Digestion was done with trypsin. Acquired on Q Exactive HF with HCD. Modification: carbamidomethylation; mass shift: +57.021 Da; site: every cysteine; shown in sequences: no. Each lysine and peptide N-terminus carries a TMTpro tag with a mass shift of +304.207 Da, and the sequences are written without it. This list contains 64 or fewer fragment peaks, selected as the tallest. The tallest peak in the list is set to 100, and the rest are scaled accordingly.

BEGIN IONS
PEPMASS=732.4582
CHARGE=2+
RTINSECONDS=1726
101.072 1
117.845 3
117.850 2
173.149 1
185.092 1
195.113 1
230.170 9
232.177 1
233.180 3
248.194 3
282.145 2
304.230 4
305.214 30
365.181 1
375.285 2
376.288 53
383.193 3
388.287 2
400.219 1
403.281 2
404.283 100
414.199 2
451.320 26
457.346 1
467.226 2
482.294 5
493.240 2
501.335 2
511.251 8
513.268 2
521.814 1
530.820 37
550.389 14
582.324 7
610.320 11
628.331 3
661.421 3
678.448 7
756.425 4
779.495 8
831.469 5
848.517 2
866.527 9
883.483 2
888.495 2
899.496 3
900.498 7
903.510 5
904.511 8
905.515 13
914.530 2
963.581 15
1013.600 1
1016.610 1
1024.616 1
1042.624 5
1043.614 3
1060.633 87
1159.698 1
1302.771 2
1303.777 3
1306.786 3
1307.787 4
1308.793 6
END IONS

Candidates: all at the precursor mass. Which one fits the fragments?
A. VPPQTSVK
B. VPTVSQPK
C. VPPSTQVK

Answer: C
Match counts for b and y ions: 11 for A, 8 for B and 13 for C.

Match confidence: 99%
Fragment assignments: 101.072 [imm. Q], 185.092 [int. PS], 195.113 [int. PP], 282.145 [int. PPS], 305.214 [whole tag], 376.288 [a1], 383.193 [int. PPST], 404.283 [b1], 414.199 [int. PSTQ], 451.320 [y1], 482.294 [y6^2+], 501.335 [b2], 511.251 [int. PPSTQ], 513.268 [int. PSTQV], 521.814 [y7-18^2+], 530.820 [y7^2+], 550.389 [y2], 610.320 [int. PPSTQV], 661.421 [y3-17], 678.448 [y3], 779.495 [y4], 848.517 [y5-18], 866.527 [y5], 914.530 [b6], 963.581 [y6], 1013.600 [b7], 1042.624 [y7-18], 1043.614 [y7-17], 1060.633 [y7]